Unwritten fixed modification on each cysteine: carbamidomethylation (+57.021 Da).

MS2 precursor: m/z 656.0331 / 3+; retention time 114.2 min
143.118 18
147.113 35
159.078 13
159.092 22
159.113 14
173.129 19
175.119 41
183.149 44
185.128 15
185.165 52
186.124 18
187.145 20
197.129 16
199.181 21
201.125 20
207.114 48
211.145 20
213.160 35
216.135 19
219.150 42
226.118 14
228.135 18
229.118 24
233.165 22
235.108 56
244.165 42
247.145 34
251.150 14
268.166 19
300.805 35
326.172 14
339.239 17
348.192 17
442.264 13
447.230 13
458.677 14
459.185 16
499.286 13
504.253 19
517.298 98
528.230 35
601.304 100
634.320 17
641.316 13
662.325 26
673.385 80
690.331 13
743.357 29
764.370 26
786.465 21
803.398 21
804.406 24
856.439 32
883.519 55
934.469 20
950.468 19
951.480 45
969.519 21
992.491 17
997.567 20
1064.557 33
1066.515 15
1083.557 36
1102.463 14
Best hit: SKPLDSDILNPLGVPSVSK
Conf.: secure
Elemental formula: C87H148N22O29
Calculated mass: 1965.0783 Da
Backbone bonds with an ion: 9 of 18
Measured neutral mass: 1965.077 Da
Order taken from the database: S1-K2, P3-D7, G13-V14, P15-S18
Annotated peaks:
147.113	y1
216.135	b2
268.166	int. PLG
326.172	int. PLD
339.239	int. KPL
442.264	y9^2
499.286	y10^2
517.298	y5
528.230	int. PLDSD
641.316	int. PLDSDI
673.385	y7
743.357	b7
786.465	y8
856.439	b8
883.519	y9
969.519	b9
997.567	y10
1083.557	b10

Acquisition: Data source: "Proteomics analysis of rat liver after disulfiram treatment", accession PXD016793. The sample was obtained from Rattus norvegicus. Conditions of this sample: strain: Sprague-Dawley; material: liver; treatment: none (standard diet alone); dose: 0 mg/kg body weight; medium: standard diet; time: 12 weeks. enzyme=trypsin. Fragmentation was carried out by HCD, with Q Exactive as the instrument.